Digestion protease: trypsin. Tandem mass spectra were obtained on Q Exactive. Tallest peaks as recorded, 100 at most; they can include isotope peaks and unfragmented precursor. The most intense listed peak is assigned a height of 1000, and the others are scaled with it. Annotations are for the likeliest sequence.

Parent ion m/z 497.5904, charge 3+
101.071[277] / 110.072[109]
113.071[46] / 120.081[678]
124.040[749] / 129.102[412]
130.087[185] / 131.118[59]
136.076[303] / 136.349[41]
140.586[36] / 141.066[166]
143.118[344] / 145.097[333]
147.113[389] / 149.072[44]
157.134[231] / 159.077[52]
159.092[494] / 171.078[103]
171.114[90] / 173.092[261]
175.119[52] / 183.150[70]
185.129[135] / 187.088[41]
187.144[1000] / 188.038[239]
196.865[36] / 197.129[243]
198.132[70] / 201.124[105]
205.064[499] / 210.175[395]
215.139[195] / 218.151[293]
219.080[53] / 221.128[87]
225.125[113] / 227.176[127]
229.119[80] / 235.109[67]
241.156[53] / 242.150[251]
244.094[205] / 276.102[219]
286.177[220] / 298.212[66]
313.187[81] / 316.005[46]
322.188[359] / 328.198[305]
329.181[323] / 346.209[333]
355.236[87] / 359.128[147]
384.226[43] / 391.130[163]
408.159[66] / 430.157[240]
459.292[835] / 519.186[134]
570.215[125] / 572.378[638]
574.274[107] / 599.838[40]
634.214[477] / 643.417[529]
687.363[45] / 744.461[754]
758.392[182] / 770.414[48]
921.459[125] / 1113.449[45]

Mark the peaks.
147.113 (y1), 218.151 (y2), 346.209 (y3), 459.292 (y4), 572.378 (y5), 643.417 (y6), 744.461 (y7), 205.064 (b2), 276.102 (b3), 391.130 (b4), 519.186 (b5), 634.214 (b6), 129.102 (y1-18), 130.087 (y1-17), 201.124 (y2-17), 328.198 (y3-18), 329.181 (y3-17), 141.066 (b2-64), 570.215 (b6-64), 286.177 (int(ITA)), 298.212 (int(AIL)), 313.187 (int(LQA)), 355.236 (int(ILQ)), 430.157 (int(ADQD)), 101.071 (Q immonium)

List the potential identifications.
GM(ox)ADQDITAILQAK (almost certain)

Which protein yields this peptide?
Trehalose-6-phosphate hydrolase (treA, P39795), residues 399 to 412.

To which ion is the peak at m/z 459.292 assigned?
m/z 459.292 corresponds to y4, i.e. the last 4 residues (LQAK), charge 1+.

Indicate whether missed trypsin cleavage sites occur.
The peptide contains none.